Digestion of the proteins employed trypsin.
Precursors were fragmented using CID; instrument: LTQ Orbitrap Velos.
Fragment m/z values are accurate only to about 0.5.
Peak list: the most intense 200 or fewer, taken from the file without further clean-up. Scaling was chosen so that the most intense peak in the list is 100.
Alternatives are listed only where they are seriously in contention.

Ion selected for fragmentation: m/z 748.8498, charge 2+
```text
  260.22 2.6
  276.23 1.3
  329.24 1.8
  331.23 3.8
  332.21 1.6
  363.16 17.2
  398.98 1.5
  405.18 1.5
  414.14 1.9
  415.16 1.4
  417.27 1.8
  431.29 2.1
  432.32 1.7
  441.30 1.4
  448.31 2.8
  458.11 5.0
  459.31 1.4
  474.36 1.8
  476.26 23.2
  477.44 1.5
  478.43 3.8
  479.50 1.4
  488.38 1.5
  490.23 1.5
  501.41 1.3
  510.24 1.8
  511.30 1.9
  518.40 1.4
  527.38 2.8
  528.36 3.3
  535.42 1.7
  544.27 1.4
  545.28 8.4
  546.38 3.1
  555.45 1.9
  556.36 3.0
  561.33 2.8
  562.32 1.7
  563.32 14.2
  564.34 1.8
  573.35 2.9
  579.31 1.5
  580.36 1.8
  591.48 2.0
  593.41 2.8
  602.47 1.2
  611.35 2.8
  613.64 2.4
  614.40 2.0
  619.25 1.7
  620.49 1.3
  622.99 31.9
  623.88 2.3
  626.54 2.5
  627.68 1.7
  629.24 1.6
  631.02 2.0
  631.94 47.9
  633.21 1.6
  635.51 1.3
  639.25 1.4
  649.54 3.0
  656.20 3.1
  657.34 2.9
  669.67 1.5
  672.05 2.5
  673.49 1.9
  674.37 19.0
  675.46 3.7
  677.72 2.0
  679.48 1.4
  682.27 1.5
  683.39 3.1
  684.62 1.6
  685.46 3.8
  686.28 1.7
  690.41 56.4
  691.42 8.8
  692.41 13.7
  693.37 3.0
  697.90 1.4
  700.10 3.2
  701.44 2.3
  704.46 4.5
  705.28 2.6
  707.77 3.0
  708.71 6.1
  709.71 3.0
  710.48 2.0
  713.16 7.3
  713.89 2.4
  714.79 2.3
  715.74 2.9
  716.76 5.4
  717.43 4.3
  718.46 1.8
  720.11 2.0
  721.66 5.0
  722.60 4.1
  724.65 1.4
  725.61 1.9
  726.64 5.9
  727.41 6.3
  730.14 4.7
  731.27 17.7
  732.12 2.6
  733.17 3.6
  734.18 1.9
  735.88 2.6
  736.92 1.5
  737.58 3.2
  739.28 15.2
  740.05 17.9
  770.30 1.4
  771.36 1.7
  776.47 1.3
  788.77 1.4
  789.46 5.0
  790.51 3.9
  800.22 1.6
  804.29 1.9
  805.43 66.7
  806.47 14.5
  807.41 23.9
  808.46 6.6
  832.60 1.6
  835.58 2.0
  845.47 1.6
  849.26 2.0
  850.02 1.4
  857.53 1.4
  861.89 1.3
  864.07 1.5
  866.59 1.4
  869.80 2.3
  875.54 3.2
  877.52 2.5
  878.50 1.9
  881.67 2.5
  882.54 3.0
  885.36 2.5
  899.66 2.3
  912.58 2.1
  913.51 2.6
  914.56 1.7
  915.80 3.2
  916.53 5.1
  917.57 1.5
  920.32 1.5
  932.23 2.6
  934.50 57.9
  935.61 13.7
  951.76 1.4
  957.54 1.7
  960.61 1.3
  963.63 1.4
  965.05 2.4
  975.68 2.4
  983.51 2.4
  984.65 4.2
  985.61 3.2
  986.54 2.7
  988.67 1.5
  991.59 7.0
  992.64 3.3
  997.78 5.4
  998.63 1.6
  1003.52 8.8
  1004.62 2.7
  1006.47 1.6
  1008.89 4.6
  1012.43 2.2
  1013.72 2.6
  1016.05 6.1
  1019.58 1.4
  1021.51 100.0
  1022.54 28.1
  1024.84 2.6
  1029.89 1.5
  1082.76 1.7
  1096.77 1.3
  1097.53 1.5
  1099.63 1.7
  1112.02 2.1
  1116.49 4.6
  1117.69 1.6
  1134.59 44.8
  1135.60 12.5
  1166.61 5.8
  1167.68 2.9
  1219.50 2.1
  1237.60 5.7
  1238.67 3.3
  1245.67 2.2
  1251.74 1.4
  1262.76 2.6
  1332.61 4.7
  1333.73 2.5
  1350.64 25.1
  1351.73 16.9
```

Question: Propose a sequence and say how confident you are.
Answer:
#1 SFQLSEDPDM(ox)ALK, probability 0.99

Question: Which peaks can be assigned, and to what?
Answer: 260.22 -> y2, 331.23 -> y3, 363.16 -> b3, 448.31 -> a4, 476.26 -> b4, 477.44 -> b4 isotope, 478.43 -> y4, 479.50 -> y4 isotope, 545.28 -> b5-H2O, 563.32 -> b5, 564.34 -> b5 isotope, 593.41 -> y5, 622.99 -> y11-H2O^2, 631.94 -> y11^2, 674.37 -> b6-H2O, 675.46 -> b6-H2O isotope, 690.41 -> y6, 691.42 -> y6 isotope, 692.41 -> b6, 693.37 -> b6 isotope, 740.05 -> parent-H2O^2, 789.46 -> b7-H2O, 805.43 -> y7, 806.47 -> y7 isotope, 807.41 -> b7, 808.46 -> b7 isotope, 916.53 -> y8-H2O, 917.57 -> y8-H2O isotope, 934.50 -> y8, 935.61 -> y8 isotope, 1003.52 -> y9-H2O, 1004.62 -> y9-H2O isotope, 1021.51 -> y9, 1022.54 -> y9 isotope, 1134.59 -> y10, 1135.60 -> y10 isotope, 1166.61 -> b10, 1167.68 -> b10 isotope, 1219.50 -> b11-H2O, 1237.60 -> b11, 1238.67 -> b11 isotope, 1245.67 -> y11-NH3, 1332.61 -> b12-H2O, 1333.73 -> b12-H2O isotope, 1350.64 -> b12, 1351.73 -> b12 isotope

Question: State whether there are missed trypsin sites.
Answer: Missed cleavages: none.

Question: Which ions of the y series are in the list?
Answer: y2, y3, y4, y5, y6, y7, y8, y9, y10 and y11.

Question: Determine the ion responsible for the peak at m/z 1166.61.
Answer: What appears at m/z 1166.61 is b10, namely the first 10 residues (SFQLSEDPDM), charge 1+.